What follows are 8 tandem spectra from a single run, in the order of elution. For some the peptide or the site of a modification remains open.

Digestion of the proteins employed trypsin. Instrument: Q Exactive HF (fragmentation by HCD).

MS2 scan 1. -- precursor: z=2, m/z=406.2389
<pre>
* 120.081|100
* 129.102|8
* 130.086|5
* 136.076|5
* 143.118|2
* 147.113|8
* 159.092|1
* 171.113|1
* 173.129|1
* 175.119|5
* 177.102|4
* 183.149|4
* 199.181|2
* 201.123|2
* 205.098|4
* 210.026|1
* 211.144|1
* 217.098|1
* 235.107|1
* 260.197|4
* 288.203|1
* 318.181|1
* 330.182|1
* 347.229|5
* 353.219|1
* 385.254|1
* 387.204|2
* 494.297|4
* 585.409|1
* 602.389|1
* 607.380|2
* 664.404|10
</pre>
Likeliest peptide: FGLFSLK
P(correct): 99%
Interpreted peaks:
<pre>
* 120.081|100 "F immonium"
* 129.102|8 "y1-H2O+"
* 130.086|5 "y1-NH3+"
* 136.076|5 "none"
* 143.118|2 "internal GL-CO"
* 147.113|8 "y1+"
* 159.092|1 "none"
* 171.113|1 "internal GL"
* 173.129|1 "internal SL-CO"
* 175.119|5 "none"
* 177.102|4 "a2+"
* 183.149|4 "none"
* 199.181|2 "none"
* 201.123|2 "internal SL"
* 205.098|4 "b2+"
* 210.026|1 "none"
* 211.144|1 "none"
* 217.098|1 "internal FS-H2O"
* 235.107|1 "internal FS"
* 260.197|4 "y2+"
* 288.203|1 "none"
* 318.181|1 "b3+"
* 330.182|1 "none"
* 347.229|5 "y3+"
* 353.219|1 "none"
* 385.254|1 "none"
* 387.204|2 "none"
* 494.297|4 "y4+"
* 585.409|1 "none"
* 602.389|1 "none"
* 607.380|2 "y5+"
* 664.404|10 "y6+"
</pre>

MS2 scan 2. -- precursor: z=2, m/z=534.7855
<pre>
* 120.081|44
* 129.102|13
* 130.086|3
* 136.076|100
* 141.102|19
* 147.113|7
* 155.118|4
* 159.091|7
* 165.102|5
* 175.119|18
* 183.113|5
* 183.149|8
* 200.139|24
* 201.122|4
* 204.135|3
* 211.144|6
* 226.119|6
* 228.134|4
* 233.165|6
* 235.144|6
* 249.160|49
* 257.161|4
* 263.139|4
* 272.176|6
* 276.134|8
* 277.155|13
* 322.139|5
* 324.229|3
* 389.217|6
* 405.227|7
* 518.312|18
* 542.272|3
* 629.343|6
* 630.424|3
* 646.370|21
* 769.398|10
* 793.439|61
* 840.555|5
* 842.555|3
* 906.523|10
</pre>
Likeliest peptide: LWNLFYGR
P(correct): 55%
Interpreted peaks:
<pre>
* 120.081|44 "F immonium"
* 129.102|13 "none"
* 130.086|3 "none"
* 136.076|100 "Y immonium"
* 141.102|19 "none"
* 147.113|7 "none"
* 155.118|4 "none"
* 159.091|7 "W immonium"
* 165.102|5 "none"
* 175.119|18 "y1+"
* 183.113|5 "none"
* 183.149|8 "none"
* 200.139|24 "none"
* 201.122|4 "none"
* 204.135|3 "none"
* 211.144|6 "none"
* 226.119|6 "none"
* 228.134|4 "none"
* 233.165|6 "none"
* 235.144|6 "none"
* 249.160|49 "none"
* 257.161|4 "none"
* 263.139|4 "none"
* 272.176|6 "a2+"
* 276.134|8 "none"
* 277.155|13 "none"
* 322.139|5 "none"
* 324.229|3 "none"
* 389.217|6 "none"
* 405.227|7 "none"
* 518.312|18 "none"
* 542.272|3 "y4+"
* 629.343|6 "none"
* 630.424|3 "none"
* 646.370|21 "none"
* 769.398|10 "y6+"
* 793.439|61 "none"
* 840.555|5 "none"
* 842.555|3 "none"
* 906.523|10 "none"
</pre>

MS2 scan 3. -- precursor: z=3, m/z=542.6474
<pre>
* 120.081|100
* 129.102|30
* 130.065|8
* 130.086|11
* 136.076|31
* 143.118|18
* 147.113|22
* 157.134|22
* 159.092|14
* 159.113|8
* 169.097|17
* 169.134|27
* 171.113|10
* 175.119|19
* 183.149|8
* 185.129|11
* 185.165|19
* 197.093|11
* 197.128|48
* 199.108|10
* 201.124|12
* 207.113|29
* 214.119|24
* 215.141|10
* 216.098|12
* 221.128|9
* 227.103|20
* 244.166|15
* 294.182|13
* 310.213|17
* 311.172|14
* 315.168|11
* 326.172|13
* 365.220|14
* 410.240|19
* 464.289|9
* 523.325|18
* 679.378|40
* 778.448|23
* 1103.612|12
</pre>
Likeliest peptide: VNPVIPEVVSQVAFK
P(correct): 99%
Interpreted peaks:
<pre>
* 120.081|100 "F immonium"
* 129.102|30 "y1-H2O+"
* 130.065|8 "none"
* 130.086|11 "y1-NH3+"
* 136.076|31 "none"
* 143.118|18 "internal VA-CO"
* 147.113|22 "y1+"
* 157.134|22 "none"
* 159.092|14 "none"
* 159.113|8 "none"
* 169.097|17 "none"
* 169.134|27 "internal PV-CO"
* 171.113|10 "internal VA"
* 175.119|19 "none"
* 183.149|8 "none"
* 185.129|11 "none"
* 185.165|19 "none"
* 197.093|11 "b2-NH3+"
* 197.128|48 "internal PV"
* 199.108|10 "internal PE-CO"
* 201.124|12 "none"
* 207.113|29 "none"
* 214.119|24 "b2+"
* 215.141|10 "none"
* 216.098|12 "internal SQ"
* 221.128|9 "none"
* 227.103|20 "internal PE"
* 244.166|15 "none"
* 294.182|13 "y2+"
* 310.213|17 "internal PVI"
* 311.172|14 "b3+"
* 315.168|11 "internal VSQ"
* 326.172|13 "internal PEV"
* 365.220|14 "y3+"
* 410.240|19 "b4+"
* 464.289|9 "y4+"
* 523.325|18 "b5+"
* 679.378|40 "y6+"
* 778.448|23 "y7+"
* 1103.612|12 "y10+"
</pre>

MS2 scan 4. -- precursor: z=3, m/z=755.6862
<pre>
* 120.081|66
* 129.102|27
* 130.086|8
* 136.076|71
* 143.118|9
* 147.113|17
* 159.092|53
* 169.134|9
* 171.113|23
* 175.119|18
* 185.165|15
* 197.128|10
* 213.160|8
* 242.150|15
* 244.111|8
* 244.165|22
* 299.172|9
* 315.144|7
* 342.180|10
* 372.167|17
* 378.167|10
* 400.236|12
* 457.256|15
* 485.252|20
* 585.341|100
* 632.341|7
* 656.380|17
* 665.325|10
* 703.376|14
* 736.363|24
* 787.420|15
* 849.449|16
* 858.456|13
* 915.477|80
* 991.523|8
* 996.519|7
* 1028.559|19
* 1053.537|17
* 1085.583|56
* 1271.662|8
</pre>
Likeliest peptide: QQYIGGGEESYGFLAEDFVR
P(correct): 90%
Interpreted peaks:
<pre>
* 120.081|66 "F immonium"
* 129.102|27 "none"
* 130.086|8 "none"
* 136.076|71 "Y immonium"
* 143.118|9 "none"
* 147.113|17 "none"
* 159.092|53 "none"
* 169.134|9 "none"
* 171.113|23 "none"
* 175.119|18 "y1+"
* 185.165|15 "none"
* 197.128|10 "none"
* 213.160|8 "none"
* 242.150|15 "none"
* 244.111|8 "none"
* 244.165|22 "none"
* 299.172|9 "none"
* 315.144|7 "none"
* 342.180|10 "none"
* 372.167|17 "none"
* 378.167|10 "none"
* 400.236|12 "none"
* 457.256|15 "none"
* 485.252|20 "none"
* 585.341|100 "none"
* 632.341|7 "none"
* 656.380|17 "none"
* 665.325|10 "y5+"
* 703.376|14 "none"
* 736.363|24 "y6+"
* 787.420|15 "none"
* 849.449|16 "y7+"
* 858.456|13 "none"
* 915.477|80 "none"
* 991.523|8 "none"
* 996.519|7 "y8+"
* 1028.559|19 "none"
* 1053.537|17 "y9+"
* 1085.583|56 "none"
* 1271.662|8 "none"
</pre>

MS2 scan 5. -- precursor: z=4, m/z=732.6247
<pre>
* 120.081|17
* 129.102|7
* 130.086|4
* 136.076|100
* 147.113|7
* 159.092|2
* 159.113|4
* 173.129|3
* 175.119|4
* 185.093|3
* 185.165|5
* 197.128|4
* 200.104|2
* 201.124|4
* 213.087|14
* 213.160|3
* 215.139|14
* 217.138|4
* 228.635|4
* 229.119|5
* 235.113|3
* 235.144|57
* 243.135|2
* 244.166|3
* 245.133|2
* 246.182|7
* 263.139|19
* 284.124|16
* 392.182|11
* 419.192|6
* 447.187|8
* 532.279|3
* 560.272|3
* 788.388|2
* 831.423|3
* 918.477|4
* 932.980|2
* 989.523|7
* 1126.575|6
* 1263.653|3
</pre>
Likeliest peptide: YVELPDAYISVTEALHHAGIANSTEVK
P(correct): 90%
Interpreted peaks:
<pre>
* 120.081|17 "none"
* 129.102|7 "y1-H2O+"
* 130.086|4 "y1-NH3+"
* 136.076|100 "Y immonium"
* 147.113|7 "y1+"
* 159.092|2 "none"
* 159.113|4 "none"
* 173.129|3 "internal IS-CO"
* 175.119|4 "none"
* 185.093|3 "internal PD-CO"
* 185.165|5 "none"
* 197.128|4 "none"
* 200.104|2 "none"
* 201.124|4 "internal IS"
* 213.087|14 "internal PD"
* 213.160|3 "none"
* 215.139|14 "internal EL-CO"
* 217.138|4 "none"
* 228.635|4 "none"
* 229.119|5 "internal VE"
* 235.113|3 "none"
* 235.144|57 "a2+"
* 243.135|2 "internal EL"
* 244.166|3 "none"
* 245.133|2 "b2-H2O+"
* 246.182|7 "y2+"
* 263.139|19 "b2+"
* 284.124|16 "internal PDA"
* 392.182|11 "b3+"
* 419.192|6 "none"
* 447.187|8 "internal PDAY"
* 532.279|3 "none"
* 560.272|3 "internal PDAYI"
* 788.388|2 "b7+"
* 831.423|3 "none"
* 918.477|4 "y9+"
* 932.980|2 "none"
* 989.523|7 "y10+"
* 1126.575|6 "y11+"
* 1263.653|3 "y12+"
</pre>

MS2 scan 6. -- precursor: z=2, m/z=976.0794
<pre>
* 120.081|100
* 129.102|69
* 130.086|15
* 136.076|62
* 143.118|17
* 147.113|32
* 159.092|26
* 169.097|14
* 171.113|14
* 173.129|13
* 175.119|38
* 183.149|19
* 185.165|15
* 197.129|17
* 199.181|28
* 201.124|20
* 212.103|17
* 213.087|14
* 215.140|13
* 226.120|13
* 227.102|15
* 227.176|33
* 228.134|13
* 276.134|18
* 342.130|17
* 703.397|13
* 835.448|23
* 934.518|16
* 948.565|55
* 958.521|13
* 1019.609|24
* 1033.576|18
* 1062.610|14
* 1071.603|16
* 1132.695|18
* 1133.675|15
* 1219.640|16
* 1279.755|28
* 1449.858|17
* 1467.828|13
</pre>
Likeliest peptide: LLFQGLFLAPHVVAQAVK
P(correct): 90%
Interpreted peaks:
<pre>
* 120.081|100 "F immonium"
* 129.102|69 "y1-H2O+"
* 130.086|15 "y1-NH3+"
* 136.076|62 "none"
* 143.118|17 "none"
* 147.113|32 "y1+"
* 159.092|26 "none"
* 169.097|14 "none"
* 171.113|14 "none"
* 173.129|13 "none"
* 175.119|38 "none"
* 183.149|19 "none"
* 185.165|15 "none"
* 197.129|17 "none"
* 199.181|28 "a2+"
* 201.124|20 "none"
* 212.103|17 "none"
* 213.087|14 "none"
* 215.140|13 "none"
* 226.120|13 "none"
* 227.102|15 "none"
* 227.176|33 "b2+"
* 228.134|13 "none"
* 276.134|18 "none"
* 342.130|17 "none"
* 703.397|13 "none"
* 835.448|23 "none"
* 934.518|16 "none"
* 948.565|55 "y9+"
* 958.521|13 "none"
* 1019.609|24 "y10+"
* 1033.576|18 "none"
* 1062.610|14 "none"
* 1071.603|16 "none"
* 1132.695|18 "y11+"
* 1133.675|15 "none"
* 1219.640|16 "none"
* 1279.755|28 "y12+"
* 1449.858|17 "y14+"
* 1467.828|13 "none"
</pre>

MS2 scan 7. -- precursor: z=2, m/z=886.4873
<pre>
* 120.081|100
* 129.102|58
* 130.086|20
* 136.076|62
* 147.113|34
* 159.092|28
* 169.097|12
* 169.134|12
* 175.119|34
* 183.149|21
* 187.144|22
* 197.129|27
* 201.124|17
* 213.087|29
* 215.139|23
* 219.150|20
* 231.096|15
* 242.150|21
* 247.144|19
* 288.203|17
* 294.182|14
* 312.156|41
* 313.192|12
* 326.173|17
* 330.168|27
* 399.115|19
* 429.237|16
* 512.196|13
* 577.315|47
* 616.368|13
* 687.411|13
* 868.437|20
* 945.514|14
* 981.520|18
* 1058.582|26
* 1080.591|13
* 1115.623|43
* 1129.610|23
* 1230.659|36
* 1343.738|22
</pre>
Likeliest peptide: ETVVLTAEEIADLAGIK
P(correct): 99%
Interpreted peaks:
<pre>
* 120.081|100 "none"
* 129.102|58 "y1-H2O+"
* 130.086|20 "y1-NH3+"
* 136.076|62 "none"
* 147.113|34 "y1+"
* 159.092|28 "none"
* 169.097|12 "none"
* 169.134|12 "none"
* 175.119|34 "none"
* 183.149|21 "none"
* 187.144|22 "none"
* 197.129|27 "none"
* 201.124|17 "none"
* 213.087|29 "b2-H2O+"
* 215.139|23 "none"
* 219.150|20 "none"
* 231.096|15 "b2+"
* 242.150|21 "internal LAG"
* 247.144|19 "none"
* 288.203|17 "none"
* 294.182|14 "none"
* 312.156|41 "b3-H2O+"
* 313.192|12 "none"
* 326.173|17 "none"
* 330.168|27 "b3+"
* 399.115|19 "none"
* 429.237|16 "b4+"
* 512.196|13 "none"
* 577.315|47 "none"
* 616.368|13 "y6+"
* 687.411|13 "y7+"
* 868.437|20 "none"
* 945.514|14 "none"
* 981.520|18 "none"
* 1058.582|26 "y10+"
* 1080.591|13 "none"
* 1115.623|43 "none"
* 1129.610|23 "y11+"
* 1230.659|36 "y12+"
* 1343.738|22 "y13+"
</pre>

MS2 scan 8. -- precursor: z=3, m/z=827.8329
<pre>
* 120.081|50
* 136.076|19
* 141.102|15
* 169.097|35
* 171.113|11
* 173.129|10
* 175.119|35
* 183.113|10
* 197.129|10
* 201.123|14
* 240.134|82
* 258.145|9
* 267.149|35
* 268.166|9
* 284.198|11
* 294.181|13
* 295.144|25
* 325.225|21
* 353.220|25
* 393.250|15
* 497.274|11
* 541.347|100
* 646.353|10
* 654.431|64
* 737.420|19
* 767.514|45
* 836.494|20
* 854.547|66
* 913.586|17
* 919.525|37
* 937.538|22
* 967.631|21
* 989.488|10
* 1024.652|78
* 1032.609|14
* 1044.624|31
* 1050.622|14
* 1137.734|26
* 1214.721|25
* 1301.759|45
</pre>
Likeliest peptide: FFPPVVTGSVVTIIGLSLLPVAVR
P(correct): 90%
Interpreted peaks:
<pre>
* 120.081|50 "F immonium"
* 136.076|19 "none"
* 141.102|15 "none"
* 169.097|35 "none"
* 171.113|11 "internal IG"
* 173.129|10 "internal VT-CO"
* 175.119|35 "y1+"
* 183.113|10 "internal VT-H2O"
* 197.129|10 "internal PV"
* 201.123|14 "internal VT"
* 240.134|82 "internal VTG-H2O"
* 258.145|9 "internal VTG"
* 267.149|35 "a2+"
* 268.166|9 "internal PVA"
* 284.198|11 "internal IIG"
* 294.181|13 "internal PPV"
* 295.144|25 "b2+"
* 325.225|21 "none"
* 353.220|25 "none"
* 393.250|15 "internal PPVV"
* 497.274|11 "none"
* 541.347|100 "y5+"
* 646.353|10 "none"
* 654.431|64 "y6+"
* 737.420|19 "none"
* 767.514|45 "y7+"
* 836.494|20 "none"
* 854.547|66 "y8+"
* 913.586|17 "none"
* 919.525|37 "none"
* 937.538|22 "none"
* 967.631|21 "y9+"
* 989.488|10 "none"
* 1024.652|78 "y10+"
* 1032.609|14 "none"
* 1044.624|31 "none"
* 1050.622|14 "none"
* 1137.734|26 "y11+"
* 1214.721|25 "none"
* 1301.759|45 "none"
</pre>